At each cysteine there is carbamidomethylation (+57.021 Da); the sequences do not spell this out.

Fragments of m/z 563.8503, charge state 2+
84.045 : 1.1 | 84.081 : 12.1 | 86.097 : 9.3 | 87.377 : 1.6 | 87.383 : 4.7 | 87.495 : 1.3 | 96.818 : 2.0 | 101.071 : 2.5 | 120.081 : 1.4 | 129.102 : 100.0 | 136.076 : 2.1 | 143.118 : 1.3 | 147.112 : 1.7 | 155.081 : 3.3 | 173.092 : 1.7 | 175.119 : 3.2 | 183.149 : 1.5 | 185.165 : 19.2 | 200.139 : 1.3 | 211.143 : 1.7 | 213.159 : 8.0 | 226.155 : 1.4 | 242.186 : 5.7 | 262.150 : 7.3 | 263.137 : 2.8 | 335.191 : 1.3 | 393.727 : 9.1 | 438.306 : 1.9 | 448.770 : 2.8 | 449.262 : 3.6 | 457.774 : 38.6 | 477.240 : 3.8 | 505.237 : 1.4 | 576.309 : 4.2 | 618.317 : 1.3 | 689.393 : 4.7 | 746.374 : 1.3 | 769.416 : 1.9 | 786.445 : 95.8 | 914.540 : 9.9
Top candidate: VIKPLVSTNR
Confidence: confident, 99%
Modifications: none
Elemental formula: C50H91N15O14
Monoisotopic mass: 1125.6870 Da
Precursor error: -0.8 ppm
Bonds covered: 6 of 9
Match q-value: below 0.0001
Residues whose order the peaks leave open: V1-I2, S7-N9
Annotation: y1+ (175.119), y4+ (477.240), y5+ (576.309), y6+ (689.393), y7+ (786.445), y7++ (393.727), y8+ (914.540), y8++ (457.774), b2+ (213.159), b4+ (438.306), y7-NH3+ (769.416), y8-H2O++ (448.770), y8-NH3++ (449.262), a2+ (185.165), int(PL-CO) (183.149), int(PL) (211.143), int(KP) (226.155), int(IK) (242.186), Imm-K-NH3 (84.081), Imm-L/I (86.097)

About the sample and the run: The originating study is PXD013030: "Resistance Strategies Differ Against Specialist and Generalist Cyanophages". Conditions of this sample: organism: Synechococcus; treatment: cyanophage infection. Cleavage enzyme: trypsin. Setup: Q Exactive, HCD.